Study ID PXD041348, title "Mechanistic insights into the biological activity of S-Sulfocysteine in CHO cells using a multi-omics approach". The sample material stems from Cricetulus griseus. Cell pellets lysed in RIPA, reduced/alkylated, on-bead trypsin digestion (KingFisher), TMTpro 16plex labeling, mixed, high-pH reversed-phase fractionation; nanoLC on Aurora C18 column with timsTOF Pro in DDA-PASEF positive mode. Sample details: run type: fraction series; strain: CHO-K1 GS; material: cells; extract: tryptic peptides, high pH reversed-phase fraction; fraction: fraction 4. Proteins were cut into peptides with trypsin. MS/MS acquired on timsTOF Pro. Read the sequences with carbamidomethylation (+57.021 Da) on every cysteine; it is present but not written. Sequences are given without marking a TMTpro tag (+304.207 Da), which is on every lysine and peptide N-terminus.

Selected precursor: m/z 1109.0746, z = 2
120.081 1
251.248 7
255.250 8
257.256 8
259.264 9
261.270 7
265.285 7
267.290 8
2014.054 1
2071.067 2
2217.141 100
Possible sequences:
1) SGPFGQIFRPDNFVFGQ [weak]
Assignments:
120.081  Imm-F
2014.054  b15
2071.067  b16
2217.141  precursor